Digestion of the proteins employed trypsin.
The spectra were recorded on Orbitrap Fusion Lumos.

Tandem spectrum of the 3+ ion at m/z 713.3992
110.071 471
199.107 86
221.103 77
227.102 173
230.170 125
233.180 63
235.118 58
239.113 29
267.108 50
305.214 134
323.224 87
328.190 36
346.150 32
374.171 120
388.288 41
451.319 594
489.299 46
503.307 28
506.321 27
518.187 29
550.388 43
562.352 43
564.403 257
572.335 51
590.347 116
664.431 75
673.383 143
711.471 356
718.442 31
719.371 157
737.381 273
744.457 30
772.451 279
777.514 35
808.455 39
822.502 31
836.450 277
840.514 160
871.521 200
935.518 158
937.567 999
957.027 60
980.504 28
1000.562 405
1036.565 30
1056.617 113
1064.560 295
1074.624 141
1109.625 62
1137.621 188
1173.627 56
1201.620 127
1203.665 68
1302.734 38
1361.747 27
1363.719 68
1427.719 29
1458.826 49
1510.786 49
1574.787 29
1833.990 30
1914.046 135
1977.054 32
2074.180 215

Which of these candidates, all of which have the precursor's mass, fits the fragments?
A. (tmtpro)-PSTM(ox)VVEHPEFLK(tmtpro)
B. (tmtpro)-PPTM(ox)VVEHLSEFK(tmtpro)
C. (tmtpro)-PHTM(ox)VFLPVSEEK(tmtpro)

Choice A ((tmtpro)-PSTM(ox)VVEHPEFLK(tmtpro)). The number of matched b and y ions is 17 for A, 1 for B and 1 for C.

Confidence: near certain
Peak identities:
- 110.07: Imm-H
- 199.11: int(PE-28)
- 227.10: int(PE)
- 235.12: int(HP)
- 239.11: int(EH-28)
- 267.11: int(EH)
- 305.21: tag ion
- 374.17: int(PEF)
- 451.32: y1
- 489.30: b2
- 562.35: a3
- 564.40: y2
- 572.34: b3-18
- 590.35: b3
- 673.38: b4-64
- 711.47: y3
- 719.37: b4-18
- 737.38: b4
- 772.45: b5-64
- 808.46: a5
- 822.50: y4-18
- 836.45: b5
- 840.51: y4
- 871.52: b6-64
- 935.52: b6
- 937.57: y5
- 1000.56: b7-64
- 1036.57: a7
- 1056.62: y6-18
- 1064.56: b7
- 1074.62: y6
- 1137.62: b8-64
- 1173.63: a8
- 1201.62: b8
- 1203.67: y7
- 1302.73: y8
- 1363.72: b10-64
- 1427.72: b10
- 1510.79: b11-64
- 1574.79: b11